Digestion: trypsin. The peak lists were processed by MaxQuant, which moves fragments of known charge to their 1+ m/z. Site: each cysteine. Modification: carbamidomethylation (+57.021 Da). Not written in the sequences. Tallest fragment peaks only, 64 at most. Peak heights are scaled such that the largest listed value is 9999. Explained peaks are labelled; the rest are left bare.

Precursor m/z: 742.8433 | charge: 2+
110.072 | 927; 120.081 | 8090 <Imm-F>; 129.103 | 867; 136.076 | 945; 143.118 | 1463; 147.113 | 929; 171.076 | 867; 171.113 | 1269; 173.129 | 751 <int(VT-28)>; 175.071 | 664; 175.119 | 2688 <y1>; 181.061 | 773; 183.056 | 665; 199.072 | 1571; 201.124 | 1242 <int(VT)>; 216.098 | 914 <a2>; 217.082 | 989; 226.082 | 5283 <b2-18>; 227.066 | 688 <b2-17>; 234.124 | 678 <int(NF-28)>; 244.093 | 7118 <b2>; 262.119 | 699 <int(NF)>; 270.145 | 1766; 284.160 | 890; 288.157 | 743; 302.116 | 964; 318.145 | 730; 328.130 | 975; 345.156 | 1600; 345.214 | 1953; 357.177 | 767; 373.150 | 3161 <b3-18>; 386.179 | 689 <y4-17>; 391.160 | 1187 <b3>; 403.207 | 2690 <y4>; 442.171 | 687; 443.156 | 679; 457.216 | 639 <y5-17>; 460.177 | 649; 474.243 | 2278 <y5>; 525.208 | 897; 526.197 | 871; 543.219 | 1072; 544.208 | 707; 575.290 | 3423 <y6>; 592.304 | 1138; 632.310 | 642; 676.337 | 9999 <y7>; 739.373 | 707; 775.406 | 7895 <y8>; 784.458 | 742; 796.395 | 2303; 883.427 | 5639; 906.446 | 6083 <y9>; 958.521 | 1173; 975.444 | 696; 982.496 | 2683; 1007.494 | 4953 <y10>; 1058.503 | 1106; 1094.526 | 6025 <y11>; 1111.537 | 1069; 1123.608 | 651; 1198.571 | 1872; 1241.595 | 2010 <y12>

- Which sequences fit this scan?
  ENFSTMVTTAGGNR (near certain, 99%)

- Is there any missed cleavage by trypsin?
  Zero.

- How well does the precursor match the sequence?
  The computed m/z is 742.8435; the error is therefore -0.3 ppm.

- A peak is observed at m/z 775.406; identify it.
  At m/z 775.406 the ion is y8, which denotes the last 8 residues (VTTAGGNR), charge 1+.